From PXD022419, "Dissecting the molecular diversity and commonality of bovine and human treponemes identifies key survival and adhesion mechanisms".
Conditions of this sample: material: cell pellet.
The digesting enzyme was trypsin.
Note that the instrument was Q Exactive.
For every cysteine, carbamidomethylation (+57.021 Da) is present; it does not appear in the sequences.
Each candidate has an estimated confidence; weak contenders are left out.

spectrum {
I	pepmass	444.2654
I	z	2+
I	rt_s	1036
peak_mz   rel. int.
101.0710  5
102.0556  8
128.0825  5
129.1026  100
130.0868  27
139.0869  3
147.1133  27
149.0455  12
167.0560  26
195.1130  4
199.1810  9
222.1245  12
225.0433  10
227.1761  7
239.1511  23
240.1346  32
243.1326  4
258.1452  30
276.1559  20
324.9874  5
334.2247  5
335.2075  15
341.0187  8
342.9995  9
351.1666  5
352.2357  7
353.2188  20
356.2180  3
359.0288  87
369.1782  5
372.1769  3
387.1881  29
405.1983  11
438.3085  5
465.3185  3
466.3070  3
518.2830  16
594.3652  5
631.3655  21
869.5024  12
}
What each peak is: y1 +K (147.1133) | y2 +E (276.1559) | y3 +E (405.1983) | y4 +I (518.2830) | y5 +L (631.3655) | y1-18 (129.1026) | y1-17 (130.0868) | y2-18 (258.1452) | y3-18 (387.1881) | b2-18 (239.1511) | b2-17 (240.1346) | b3-18 (352.2357) | b3-17 (353.2188) | b4-18 (465.3185) | b4-17 (466.3070) | b5-18 (594.3652) | a1 (101.0710) | int LI-28 (199.1810) | int LI (227.1761) | int IE (243.1326) | int LIE (356.2180) | int IEE (372.1769) | imm(E) (102.0556)
Interpretation: QKLIEEK - 0.99
Modified residues: none; Precursor error: +4.3 ppm; Intensity explained: 65%; Backbone bonds with an ion: 5 of 6